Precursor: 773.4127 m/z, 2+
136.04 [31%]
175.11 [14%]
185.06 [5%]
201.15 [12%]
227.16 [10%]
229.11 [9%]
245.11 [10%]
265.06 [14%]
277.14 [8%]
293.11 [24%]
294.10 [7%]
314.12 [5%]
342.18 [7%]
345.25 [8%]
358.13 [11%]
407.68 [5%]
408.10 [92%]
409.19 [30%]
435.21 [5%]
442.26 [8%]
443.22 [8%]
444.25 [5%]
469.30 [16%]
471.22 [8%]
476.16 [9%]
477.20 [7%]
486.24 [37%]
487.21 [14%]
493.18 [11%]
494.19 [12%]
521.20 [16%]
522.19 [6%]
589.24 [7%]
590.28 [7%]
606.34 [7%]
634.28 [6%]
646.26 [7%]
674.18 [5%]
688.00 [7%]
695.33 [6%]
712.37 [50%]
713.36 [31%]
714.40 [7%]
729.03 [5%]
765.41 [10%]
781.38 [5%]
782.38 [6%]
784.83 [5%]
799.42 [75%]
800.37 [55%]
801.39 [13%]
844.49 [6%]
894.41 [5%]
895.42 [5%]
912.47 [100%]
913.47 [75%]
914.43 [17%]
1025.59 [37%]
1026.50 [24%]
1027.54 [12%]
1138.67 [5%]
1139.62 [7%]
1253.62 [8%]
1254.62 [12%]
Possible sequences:
1) YEDLILSPEPTLR (very strong, 99%)
Calculated mass: 1544.8086 Da | Precursor mass error: +1.4 ppm | Matched intensity: 63% | Protein match: Sulfotransferase (Tery_1487, Q115P9) | Order not shown by the fragments: Y1-E2, P8-E9, P10-L12
What each peak is:
ion	m/z
y1	175.11
a2	265.06
b2	293.11
b3	408.10
b3 13C	409.19
y4-NH3	469.30
y4	486.24
y4 13C	487.21
a4	493.18
b4	521.20
b4 13C	522.19
a5	606.34
b5	634.28
y6-NH3	695.33
y6	712.37
y7-H2O	781.38
y7-NH3	782.38
y7	799.42
y8-H2O	894.41
y8-NH3	895.42
y8	912.47
y8 13C	913.47
y9	1025.59
y9 13C	1026.50
y10	1138.67
b10-H2O	1139.62
y11	1253.62

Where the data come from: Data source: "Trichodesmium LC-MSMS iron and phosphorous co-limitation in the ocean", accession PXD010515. Sample species: Trichodesmium erythraeum IMS101. Conditions of this sample: strain: IMS101. Proteolytic enzyme: trypsin. Data acquired on Orbitrap Fusion. Expect fragment mass errors of up to 0.5 m/z.